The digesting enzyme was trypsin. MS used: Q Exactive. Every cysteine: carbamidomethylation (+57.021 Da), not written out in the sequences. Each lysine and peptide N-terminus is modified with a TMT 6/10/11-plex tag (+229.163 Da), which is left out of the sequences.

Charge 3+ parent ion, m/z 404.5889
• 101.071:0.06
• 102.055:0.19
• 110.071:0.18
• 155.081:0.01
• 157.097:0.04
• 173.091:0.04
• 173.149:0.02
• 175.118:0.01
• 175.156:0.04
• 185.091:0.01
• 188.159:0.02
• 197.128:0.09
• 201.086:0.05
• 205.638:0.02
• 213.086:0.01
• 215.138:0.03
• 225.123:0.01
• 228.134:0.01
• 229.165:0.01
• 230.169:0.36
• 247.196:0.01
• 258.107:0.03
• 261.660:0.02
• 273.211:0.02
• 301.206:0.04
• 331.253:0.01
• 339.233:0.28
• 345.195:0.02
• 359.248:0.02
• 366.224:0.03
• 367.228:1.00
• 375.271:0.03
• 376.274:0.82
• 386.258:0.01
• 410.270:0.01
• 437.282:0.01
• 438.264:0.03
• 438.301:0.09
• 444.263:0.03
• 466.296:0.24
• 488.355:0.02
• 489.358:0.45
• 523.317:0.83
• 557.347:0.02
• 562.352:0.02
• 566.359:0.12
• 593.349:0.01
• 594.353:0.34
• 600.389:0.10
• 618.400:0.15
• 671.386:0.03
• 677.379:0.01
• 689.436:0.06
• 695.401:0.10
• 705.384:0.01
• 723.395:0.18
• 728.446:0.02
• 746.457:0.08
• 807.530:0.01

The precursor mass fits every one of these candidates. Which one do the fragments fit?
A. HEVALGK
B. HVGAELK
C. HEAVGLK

B

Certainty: almost certain, 99%
Fragment assignments: 102.055 Imm-E, 110.071 Imm-H, 157.097 internal VG, 173.091 internal AE-CO, 201.086 internal AE, 228.134 internal VGA, 230.169 cleaved tag, 258.107 internal GAE, 339.233 a1, 359.248 y1-NH3, 367.228 b1, 376.274 y1, 438.301 a2, 466.296 b2, 489.358 y2, 523.317 b3, 566.359 a4, 594.353 b4, 600.389 y3-H2O, 618.400 y3, 689.436 y4, 695.401 a5, 705.384 b5-H2O, 723.395 b5, 728.446 y5-H2O, 746.457 y5